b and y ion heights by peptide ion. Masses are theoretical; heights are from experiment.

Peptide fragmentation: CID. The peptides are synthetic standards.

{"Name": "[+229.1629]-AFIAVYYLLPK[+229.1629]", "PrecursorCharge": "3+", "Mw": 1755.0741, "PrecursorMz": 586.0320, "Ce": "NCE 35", "mass_to_charge": [237.168, 376.276, 448.276, 473.328, 513.315, 561.360, 562.849, 699.497, 731.465, 894.529, 1057.592, 1170.676], "intensity": [1, 65, 18, 100, 1, 3, 3, 3, 4, 12, 6, 1], "ann": ["y2^2", "y1", "b2", "y2", "y6^2", "b3", "y7^2", "y4", "b5", "b6", "b7", "b8"]}

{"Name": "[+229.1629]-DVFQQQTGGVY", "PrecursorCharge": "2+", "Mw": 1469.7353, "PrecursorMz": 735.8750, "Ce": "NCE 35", "mass_to_charge": [345.197, 444.266, 496.240, 591.334, 624.299, 719.393, 752.357, 847.451, 880.416, 975.510, 1076.557, 1133.579, 1190.600], "intensity": [17, 17, 33, 33, 33, 100, 17, 83, 17, 83, 33, 17, 50], "ann": ["b1", "b2", "y5", "b3", "y6", "b4", "y7", "b5", "y8", "b6", "b7", "b8", "b9"]}

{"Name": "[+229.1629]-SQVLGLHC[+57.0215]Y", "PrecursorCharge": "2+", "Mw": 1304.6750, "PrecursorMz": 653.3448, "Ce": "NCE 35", "mass_to_charge": [317.202, 325.142, 342.112, 445.261, 479.171, 482.793, 544.329, 562.808, 592.255, 657.413, 714.435, 762.360, 827.519, 861.429, 964.578], "intensity": [2, 7, 23, 6, 37, 86, 21, 100, 3, 7, 30, 8, 98, 2, 38], "ann": ["b1", "y5^2", "y2", "b2", "y3", "b7^2", "b3", "b8^2", "y4", "b4", "b5", "y6", "b6", "y7", "b7"]}

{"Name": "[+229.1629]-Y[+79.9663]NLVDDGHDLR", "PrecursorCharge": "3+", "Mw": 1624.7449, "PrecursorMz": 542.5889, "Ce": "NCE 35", "mass_to_charge": [175.119, 270.648, 288.203, 299.159, 356.672, 403.230, 414.186, 463.720, 473.200, 520.262, 587.243, 597.310, 612.268, 669.782, 700.327, 712.337, 726.324, 799.395, 827.364, 914.422, 926.433, 1029.449, 1086.471], "intensity": [4, 12, 81, 18, 35, 12, 27, 9, 2, 3, 20, 13, 9, 100, 60, 14, 8, 18, 50, 22, 4, 8, 3], "ann": ["y1", "y4^2", "y2", "y5^2", "y6^2", "y3", "y7^2", "y8^2", "b1", "y9^2", "b2", "y5", "b8^2", "b9^2", "b3", "y6", "b10^2", "b4", "y7", "b5", "y8", "b6", "b7"]}

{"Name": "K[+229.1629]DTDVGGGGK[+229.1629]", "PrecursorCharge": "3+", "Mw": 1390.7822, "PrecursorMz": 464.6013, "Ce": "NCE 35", "mass_to_charge": [217.152, 245.663, 274.174, 287.674, 302.684, 345.187, 352.219, 376.276, 394.721, 409.732, 423.232, 433.297, 451.743, 473.292, 480.253, 490.319, 508.764, 517.769, 547.340, 574.340, 604.362, 689.367, 788.435, 845.457], "intensity": [2, 12, 4, 4, 38, 5, 13, 16, 100, 2, 79, 39, 54, 4, 56, 33, 24, 1, 38, 7, 63, 16, 18, 3], "ann": ["y2^2", "y3^2", "y4^2", "b3^2", "y5^2", "b4^2", "y6^2", "y1", "b5^2", "y7^2", "b6^2", "y2", "b7^2", "b2", "b8^2", "y3", "b9^2", "y9^2", "y4", "b3", "y5", "b4", "b5", "b6"]}

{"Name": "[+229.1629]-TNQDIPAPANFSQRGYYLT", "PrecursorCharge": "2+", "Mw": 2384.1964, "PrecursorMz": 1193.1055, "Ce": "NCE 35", "mass_to_charge": [445.261, 559.276, 573.319, 616.298, 688.346, 744.367, 772.399, 801.430, 885.460, 898.483, 900.457, 906.949, 913.971, 969.520, 970.979, 987.489, 995.503, 1028.000, 1066.573, 1077.034, 1133.576, 1134.558, 1137.610, 1248.601, 1251.653, 1319.638, 1398.721, 1416.691, 1487.728, 1584.781, 1613.812, 1697.865, 1769.913, 1812.891, 1940.950], "intensity": [3, 1, 5, 3, 100, 2, 2, 37, 10, 3, 5, 2, 5, 19, 3, 8, 13, 3, 3, 44, 63, 12, 6, 4, 4, 3, 6, 22, 6, 86, 2, 76, 2, 4, 3], "ann": ["b2", "y4", "b3", "y5", "b4", "y13^2", "y6", "b5", "b14^2", "b6", "y7", "y16^2", "b15^2", "b7", "y17^2", "y8", "b16^2", "y18^2", "b8", "b17^2", "b18^2", "y9", "b9", "y10", "b10", "y11", "b11", "y12", "y13", "y14", "b13", "y15", "b14", "y16", "y17"]}

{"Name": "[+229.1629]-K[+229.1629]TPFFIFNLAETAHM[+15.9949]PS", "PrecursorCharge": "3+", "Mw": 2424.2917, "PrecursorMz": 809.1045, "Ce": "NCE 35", "mass_to_charge": [350.138, 466.802, 487.197, 540.336, 543.748, 587.428, 596.878, 617.282, 659.282, 670.413, 673.824, 727.434, 747.358, 783.976, 785.529, 788.324, 819.495, 820.893, 859.361, 884.016, 932.597, 934.540, 970.058, 972.445, 1038.588, 1079.665, 1086.488, 1112.105, 1233.557], "intensity": [1, 3, 3, 6, 4, 1, 8, 3, 21, 9, 1, 24, 4, 22, 6, 100, 9, 3, 4, 22, 3, 14, 15, 1, 10, 1, 1, 3, 3], "ann": ["y3", "b4^2", "y4", "b5^2", "y10^2", "b1", "b6^2", "y11^2", "y6", "b7^2", "y12^2", "b8^2", "y13^2", "b9^2", "b3", "y7", "b10^2", "y14^2", "y8", "b11^2", "b4", "b12^2", "b13^2", "y9", "b14^2", "b5", "y10", "b15^2", "y11"]}

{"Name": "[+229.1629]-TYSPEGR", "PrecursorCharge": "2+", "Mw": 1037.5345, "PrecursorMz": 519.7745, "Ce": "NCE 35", "mass_to_charge": [175.119, 232.140, 331.218, 361.183, 458.236, 494.281, 545.268, 581.313, 708.331, 807.409, 864.430], "intensity": [5, 64, 8, 1, 7, 12, 5, 27, 13, 100, 13], "ann": ["y1", "y2", "b1", "y3", "y4", "b2", "y5", "b3", "y6", "b5", "b6"]}

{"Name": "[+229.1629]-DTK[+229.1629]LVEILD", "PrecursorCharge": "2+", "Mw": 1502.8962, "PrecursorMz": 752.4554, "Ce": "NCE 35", "mass_to_charge": [345.197, 458.797, 508.331, 572.853, 629.395, 685.937, 701.408, 803.503, 916.587, 1015.655, 1144.698, 1159.714, 1257.782], "intensity": [9, 8, 16, 90, 100, 67, 1, 1, 2, 3, 2, 4, 1], "ann": ["b1", "b4^2", "b5^2", "b6^2", "b7^2", "b8^2", "y6", "b3", "b4", "b5", "b6", "y8", "b7"]}

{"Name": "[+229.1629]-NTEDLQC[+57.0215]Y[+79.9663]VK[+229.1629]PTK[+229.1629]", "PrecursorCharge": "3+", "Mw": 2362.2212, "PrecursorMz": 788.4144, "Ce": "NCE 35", "mass_to_charge": [344.213, 376.276, 445.261, 466.321, 477.323, 515.855, 574.376, 637.370, 689.330, 717.385, 802.414, 837.956, 895.433, 930.473, 931.634, 943.960, 994.484, 1010.515, 1030.703, 1090.504, 1333.533, 1432.602, 1433.763], "intensity": [7, 21, 5, 17, 5, 9, 86, 8, 81, 16, 12, 100, 92, 18, 23, 2, 5, 15, 6, 4, 3, 4, 4], "ann": ["b1", "y1", "b2", "y4^2", "y2", "y5^2", "y3", "y6^2", "b4", "y7^2", "b5", "y9^2", "b10^2", "b6", "y4", "b11^2", "b12^2", "y12^2", "y5", "b7", "b8", "b9", "y7"]}